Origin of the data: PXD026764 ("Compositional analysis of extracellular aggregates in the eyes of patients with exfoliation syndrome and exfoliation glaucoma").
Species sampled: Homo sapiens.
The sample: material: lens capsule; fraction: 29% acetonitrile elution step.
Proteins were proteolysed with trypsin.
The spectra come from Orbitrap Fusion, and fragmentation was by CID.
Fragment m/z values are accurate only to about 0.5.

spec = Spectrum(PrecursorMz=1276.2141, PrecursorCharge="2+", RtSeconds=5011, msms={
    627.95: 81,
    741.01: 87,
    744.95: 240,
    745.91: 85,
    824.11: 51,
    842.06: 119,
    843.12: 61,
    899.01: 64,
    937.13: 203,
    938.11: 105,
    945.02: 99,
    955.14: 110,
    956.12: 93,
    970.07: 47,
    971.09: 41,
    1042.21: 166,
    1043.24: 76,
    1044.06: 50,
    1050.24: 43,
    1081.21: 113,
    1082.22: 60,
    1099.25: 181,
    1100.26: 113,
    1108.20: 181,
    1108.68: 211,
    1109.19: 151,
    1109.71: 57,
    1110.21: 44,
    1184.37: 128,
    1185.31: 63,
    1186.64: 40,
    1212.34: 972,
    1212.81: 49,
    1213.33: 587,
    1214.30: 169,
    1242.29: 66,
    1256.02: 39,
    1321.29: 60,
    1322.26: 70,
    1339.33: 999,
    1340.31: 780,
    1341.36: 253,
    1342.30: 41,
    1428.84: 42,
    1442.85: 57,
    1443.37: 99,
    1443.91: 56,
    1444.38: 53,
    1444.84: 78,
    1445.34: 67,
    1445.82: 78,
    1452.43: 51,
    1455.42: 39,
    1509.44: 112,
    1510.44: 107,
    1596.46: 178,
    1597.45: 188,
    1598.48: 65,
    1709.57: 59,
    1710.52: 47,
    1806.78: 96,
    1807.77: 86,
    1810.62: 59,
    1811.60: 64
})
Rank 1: [+229.1629]-VLGELTISGLPPTVTVPEGDTAR
Match probability: 0.99
Modifications: a TMT 6/10/11-plex tag on the N-terminus | Elemental formula: C110[13C]4H192N27[15N]O37 | Matched intensity: 67% | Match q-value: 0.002 | Organism: Homo sapiens | Neutral mass: 2550.414 Da | Residues the ladder does not order: V1-E4, P12-V14, T15-V16, P17-R23
Explained peaks:
1339.33 → y(13)+
1212.34 → b(10)+
1340.31 → y(13)+ iso1
744.95 → y(7)+
937.13 → b(7)-H2O+
1597.45 → y(16)+ iso1
1099.25 → b(9)+
1596.46 → y(16)+
1042.21 → b(8)+
1184.37 → a(10)+
842.06 → b(6)+
1100.26 → b(9)+ iso1
1081.21 → b(9)-H2O+
1509.44 → y(15)+
955.14 → b(7)+
1510.44 → y(15)+ iso1
938.11 → b(7)-H2O+ iso1
945.02 → y(9)+
1806.78 → b(16)+
741.01 → b(5)+
1807.77 → b(16)+ iso1
745.91 → y(7)+ iso1
627.95 → b(4)+
1043.24 → b(8)+ iso1
1322.26 → y(13)-NH3+
1242.29 → y(12)+
1811.60 → y(18)+ iso1
843.12 → b(6)+ iso1
1321.29 → y(13)-H2O+
1709.57 → y(17)+
1810.62 → y(18)+
824.11 → b(6)-H2O+
1452.43 → y(14)+
1710.52 → y(17)+ iso1